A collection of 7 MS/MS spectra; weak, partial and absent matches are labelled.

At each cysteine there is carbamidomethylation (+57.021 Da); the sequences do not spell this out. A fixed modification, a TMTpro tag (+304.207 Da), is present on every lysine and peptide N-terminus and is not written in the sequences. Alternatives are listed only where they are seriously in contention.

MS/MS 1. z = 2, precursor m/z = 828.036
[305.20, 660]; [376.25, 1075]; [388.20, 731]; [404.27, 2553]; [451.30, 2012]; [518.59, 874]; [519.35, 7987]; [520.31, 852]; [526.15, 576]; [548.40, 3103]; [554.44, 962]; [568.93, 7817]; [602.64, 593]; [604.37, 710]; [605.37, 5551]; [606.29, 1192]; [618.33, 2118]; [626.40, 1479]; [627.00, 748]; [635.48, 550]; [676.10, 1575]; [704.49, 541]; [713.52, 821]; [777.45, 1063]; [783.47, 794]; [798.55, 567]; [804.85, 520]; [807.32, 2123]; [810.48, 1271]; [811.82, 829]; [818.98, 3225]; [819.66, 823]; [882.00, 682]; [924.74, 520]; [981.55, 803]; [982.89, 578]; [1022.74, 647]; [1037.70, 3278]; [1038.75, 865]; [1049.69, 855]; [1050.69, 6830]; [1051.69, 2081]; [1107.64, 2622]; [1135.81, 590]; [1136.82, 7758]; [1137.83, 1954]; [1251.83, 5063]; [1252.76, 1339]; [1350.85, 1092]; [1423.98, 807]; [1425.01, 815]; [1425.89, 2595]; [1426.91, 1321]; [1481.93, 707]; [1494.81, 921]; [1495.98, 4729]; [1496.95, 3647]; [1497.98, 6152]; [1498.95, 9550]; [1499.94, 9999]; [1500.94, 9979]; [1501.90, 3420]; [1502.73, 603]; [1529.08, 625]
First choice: VDVKGPK (0.90)
Elemental formula: C57[13C]21H134N12[15N]6O19; Cleavages seen: 6 of 6; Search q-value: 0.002
Labelled peaks: b2 at 519.35; y5^2+ at 568.93; y5 at 1136.82; b4 at 1050.69; y3 at 605.37; y6 at 1251.83; y4 at 1037.70; precursor-H2O^2+ at 818.98; y2 at 548.40; b5 at 1107.64; b1 at 404.27; b3 at 618.33; b4 iso1 at 1051.69; y1 at 451.30; y5 iso1 at 1137.83; y6^2+ at 626.40; y6 iso1 at 1252.76; y3 iso1 at 606.29; a1 at 376.25; b5^2+ at 554.44; y4 iso1 at 1038.75; b2 iso1 at 520.31; a4 at 1022.74

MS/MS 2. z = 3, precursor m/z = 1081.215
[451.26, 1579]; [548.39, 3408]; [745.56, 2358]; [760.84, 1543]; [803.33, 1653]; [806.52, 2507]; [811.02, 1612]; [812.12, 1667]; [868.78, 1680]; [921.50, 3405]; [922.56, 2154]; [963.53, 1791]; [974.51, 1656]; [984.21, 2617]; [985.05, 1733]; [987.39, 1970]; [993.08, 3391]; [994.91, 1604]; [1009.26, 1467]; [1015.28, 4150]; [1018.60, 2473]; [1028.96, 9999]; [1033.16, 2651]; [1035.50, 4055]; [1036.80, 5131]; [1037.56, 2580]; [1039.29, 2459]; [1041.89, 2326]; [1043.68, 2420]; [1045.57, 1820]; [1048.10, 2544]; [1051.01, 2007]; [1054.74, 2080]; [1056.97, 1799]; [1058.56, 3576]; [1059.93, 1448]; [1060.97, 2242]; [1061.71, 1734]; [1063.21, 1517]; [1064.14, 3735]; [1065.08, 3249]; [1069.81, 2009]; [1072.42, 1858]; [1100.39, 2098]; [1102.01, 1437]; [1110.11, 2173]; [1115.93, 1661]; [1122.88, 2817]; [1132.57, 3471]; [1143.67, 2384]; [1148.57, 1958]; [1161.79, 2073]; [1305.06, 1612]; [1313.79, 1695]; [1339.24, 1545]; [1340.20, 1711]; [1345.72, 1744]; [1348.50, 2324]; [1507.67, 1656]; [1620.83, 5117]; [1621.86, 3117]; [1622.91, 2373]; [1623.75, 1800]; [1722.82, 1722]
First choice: unidentified

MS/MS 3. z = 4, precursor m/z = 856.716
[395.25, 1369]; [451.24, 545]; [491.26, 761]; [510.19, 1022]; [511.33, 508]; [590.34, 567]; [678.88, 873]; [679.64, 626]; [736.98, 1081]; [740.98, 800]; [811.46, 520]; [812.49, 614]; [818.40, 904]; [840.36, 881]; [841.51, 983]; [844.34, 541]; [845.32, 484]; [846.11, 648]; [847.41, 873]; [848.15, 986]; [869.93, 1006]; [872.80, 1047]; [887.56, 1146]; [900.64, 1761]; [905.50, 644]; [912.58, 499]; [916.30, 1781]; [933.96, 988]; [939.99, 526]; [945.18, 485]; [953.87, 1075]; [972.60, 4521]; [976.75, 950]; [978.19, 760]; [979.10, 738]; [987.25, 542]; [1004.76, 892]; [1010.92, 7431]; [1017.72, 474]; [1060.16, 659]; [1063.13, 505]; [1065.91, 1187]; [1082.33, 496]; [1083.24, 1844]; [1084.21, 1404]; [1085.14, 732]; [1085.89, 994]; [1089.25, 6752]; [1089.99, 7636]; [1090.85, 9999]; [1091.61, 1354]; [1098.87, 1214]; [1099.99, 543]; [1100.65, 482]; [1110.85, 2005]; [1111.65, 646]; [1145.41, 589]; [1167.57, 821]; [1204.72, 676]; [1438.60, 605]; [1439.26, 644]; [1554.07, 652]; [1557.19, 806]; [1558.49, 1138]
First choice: ADVVESWIGEKENSLKTDDYGR (0.98)
Elemental formula: C132[13C]21H242N32[15N]6O49; Cleavages seen: 12 of 21; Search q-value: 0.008; Protein's organism: Homo sapiens
Labelled peaks: b19^3+ at 1010.92; b18^3+ at 972.60; y14^2+ at 1110.85; y3 at 395.25; b6-H2O at 887.56; y10^2+ at 736.98; y4 at 510.19; y17^3+ at 869.93; b17^3+ at 933.96; b12^2+ at 976.75; b5 at 818.40; y12^3+ at 678.88; y15^2+ at 1167.57; y14^3+ at 740.98; b2 at 491.26; b8 at 1204.72; b6 at 905.50; b3 at 590.34; y13^2+ at 1082.33; y12^2+ at 1017.72

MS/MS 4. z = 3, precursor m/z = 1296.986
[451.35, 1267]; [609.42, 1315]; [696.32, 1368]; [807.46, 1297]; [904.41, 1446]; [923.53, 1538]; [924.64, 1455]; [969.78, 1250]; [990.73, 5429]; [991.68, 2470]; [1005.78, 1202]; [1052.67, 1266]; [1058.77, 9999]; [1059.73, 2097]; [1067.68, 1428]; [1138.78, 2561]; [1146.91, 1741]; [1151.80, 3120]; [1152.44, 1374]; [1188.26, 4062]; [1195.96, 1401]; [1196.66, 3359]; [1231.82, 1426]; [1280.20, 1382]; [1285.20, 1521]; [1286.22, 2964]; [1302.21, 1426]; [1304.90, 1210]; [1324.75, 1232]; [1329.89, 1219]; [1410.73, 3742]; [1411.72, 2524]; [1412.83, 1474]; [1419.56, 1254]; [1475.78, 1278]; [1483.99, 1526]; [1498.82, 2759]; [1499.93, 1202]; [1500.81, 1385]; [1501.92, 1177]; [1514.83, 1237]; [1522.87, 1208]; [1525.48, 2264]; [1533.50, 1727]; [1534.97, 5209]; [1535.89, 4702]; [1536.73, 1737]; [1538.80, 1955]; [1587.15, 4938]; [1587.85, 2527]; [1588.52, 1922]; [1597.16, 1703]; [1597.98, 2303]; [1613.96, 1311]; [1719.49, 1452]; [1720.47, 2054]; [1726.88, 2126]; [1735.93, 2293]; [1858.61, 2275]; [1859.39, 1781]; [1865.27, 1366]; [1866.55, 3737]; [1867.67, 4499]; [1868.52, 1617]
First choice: no confident match

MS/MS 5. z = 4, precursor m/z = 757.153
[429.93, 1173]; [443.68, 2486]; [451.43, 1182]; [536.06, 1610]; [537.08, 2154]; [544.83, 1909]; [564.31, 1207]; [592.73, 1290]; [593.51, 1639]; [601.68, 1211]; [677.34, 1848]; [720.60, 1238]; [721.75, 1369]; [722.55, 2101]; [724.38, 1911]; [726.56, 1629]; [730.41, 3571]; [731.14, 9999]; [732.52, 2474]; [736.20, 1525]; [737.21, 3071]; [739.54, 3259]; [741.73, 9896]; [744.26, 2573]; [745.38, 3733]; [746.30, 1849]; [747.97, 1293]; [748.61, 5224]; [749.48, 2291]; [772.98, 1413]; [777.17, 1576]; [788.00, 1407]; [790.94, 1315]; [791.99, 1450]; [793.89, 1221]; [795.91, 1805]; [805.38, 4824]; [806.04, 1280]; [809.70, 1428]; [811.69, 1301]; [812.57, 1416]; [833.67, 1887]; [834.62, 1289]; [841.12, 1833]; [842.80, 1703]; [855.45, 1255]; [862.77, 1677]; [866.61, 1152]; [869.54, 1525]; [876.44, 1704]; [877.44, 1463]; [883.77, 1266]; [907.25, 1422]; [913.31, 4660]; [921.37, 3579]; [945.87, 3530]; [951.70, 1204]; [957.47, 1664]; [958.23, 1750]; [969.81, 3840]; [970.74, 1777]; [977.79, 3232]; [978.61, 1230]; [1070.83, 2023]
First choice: unknown

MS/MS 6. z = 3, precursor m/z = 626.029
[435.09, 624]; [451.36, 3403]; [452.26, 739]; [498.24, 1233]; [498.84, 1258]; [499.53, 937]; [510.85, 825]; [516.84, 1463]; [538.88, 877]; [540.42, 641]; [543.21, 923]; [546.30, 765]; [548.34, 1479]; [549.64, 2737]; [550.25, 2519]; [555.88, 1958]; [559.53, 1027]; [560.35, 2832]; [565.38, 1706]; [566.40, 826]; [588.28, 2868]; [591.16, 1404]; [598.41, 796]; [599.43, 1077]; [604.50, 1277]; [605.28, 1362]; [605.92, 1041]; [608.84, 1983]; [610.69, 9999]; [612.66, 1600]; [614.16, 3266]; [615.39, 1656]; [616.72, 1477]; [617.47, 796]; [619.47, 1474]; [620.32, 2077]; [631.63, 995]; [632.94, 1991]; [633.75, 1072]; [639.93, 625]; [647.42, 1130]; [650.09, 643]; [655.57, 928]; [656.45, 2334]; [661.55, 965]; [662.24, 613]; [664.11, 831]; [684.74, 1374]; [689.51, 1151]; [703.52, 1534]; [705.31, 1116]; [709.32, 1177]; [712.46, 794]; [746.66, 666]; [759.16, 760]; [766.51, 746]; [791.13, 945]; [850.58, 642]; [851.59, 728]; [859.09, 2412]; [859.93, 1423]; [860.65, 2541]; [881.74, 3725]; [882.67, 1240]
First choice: unassigned

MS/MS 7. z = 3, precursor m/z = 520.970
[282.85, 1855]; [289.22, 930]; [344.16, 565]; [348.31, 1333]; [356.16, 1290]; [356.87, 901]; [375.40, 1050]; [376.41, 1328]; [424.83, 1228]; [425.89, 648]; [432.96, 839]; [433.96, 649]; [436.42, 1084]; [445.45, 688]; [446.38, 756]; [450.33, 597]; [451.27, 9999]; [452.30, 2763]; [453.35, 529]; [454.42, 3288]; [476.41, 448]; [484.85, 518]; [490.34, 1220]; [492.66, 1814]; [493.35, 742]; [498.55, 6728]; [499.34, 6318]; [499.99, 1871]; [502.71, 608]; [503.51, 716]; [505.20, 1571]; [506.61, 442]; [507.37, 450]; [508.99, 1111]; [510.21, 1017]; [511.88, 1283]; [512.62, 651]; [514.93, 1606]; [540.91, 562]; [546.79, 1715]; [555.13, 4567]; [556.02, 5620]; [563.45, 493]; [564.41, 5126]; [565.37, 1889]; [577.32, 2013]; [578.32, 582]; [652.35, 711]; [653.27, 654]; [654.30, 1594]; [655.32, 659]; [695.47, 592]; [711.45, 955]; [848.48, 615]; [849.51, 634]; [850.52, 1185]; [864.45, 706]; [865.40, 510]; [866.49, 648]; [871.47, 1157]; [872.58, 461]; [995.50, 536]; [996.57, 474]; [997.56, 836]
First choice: M(ox)IM(ox)RELK (0.45); FLGVEMEK (0.05)
More than one peptide fits the precursor and some of the fragments.
Labelled peaks (first sequence): y1 at 451.27; b6^2+ at 556.02; y2 at 564.41; y6^2+ at 555.13; y2^2+ at 282.85; b4-H2O at 850.52; b3^2+ at 356.87; b5 at 997.56; y4 at 849.51

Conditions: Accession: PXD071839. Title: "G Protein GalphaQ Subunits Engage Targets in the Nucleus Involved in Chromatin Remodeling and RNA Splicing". The sample originates from Homo sapiens. Sample details: strain: HEK293A; material: cells; extract: streptavidin pulldown of biotinylated proteins; multiplexed conditions: Galphaq(Q209L)-TurboID, Galphaq(wild type)-TurboID, TurboID-CaaX control. Proteins were digested with trypsin. Measured on Orbitrap Fusion (CID). Fragment m/z values are accurate only to about 0.5.